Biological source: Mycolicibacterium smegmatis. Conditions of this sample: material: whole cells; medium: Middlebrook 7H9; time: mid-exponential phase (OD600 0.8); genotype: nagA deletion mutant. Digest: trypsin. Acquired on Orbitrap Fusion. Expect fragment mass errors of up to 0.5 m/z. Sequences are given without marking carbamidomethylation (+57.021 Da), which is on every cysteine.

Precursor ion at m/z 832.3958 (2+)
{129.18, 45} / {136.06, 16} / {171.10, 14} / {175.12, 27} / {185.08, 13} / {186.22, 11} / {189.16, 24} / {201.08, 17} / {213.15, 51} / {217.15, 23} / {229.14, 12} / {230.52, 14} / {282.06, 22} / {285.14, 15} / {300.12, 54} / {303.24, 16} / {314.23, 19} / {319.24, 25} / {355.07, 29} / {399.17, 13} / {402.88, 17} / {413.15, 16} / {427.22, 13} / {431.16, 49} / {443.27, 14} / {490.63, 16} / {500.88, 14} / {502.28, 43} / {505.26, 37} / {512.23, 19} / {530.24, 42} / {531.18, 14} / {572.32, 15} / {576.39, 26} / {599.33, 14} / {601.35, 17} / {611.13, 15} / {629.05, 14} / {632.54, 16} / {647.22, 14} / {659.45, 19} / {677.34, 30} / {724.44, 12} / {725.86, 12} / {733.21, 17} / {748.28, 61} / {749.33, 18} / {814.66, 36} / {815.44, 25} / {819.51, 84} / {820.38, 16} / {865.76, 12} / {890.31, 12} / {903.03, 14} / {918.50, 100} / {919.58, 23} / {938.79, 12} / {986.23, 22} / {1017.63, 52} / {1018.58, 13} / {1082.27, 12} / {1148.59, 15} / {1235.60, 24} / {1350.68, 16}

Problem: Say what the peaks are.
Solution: {"319.24": "y(3) +ATK", "505.26": "y(5) +GE", "576.39": "y(6) +A", "677.34": "y(7) +T", "748.28": "y(8) +A", "819.51": "y(9) +A", "918.50": "y(10) +V", "1017.63": "y(11) +V", "1148.59": "y(12) +M", "1235.60": "y(13) +S", "1350.68": "y(14) +D", "724.44": "y(15)++ +P", "217.15": "b(2) +SE", "314.23": "b(3) +P", "647.22": "b(6) +DSM", "129.18": "y(1)-H2O", "659.45": "y(7)-H2O", "189.16": "a(2)", "749.33": "y(8) isotope", "820.38": "y(9) isotope", "919.58": "y(10) isotope", "1018.58": "y(11) isotope"}

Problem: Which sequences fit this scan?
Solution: SEPDSMVVAATAGEATK
Assignment confidence: 99%
Also possible: none

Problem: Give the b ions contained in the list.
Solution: b2, b3 and b6.

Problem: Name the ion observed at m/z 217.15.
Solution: The peak at m/z 217.15 is the ion b(2), which here means the first 2 residues (SE), charge 1+.

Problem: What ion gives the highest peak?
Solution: The ion y(10) gives the peak at m/z 918.50; it corresponds to the last 10 residues (VAATAGEATK), charge 1+.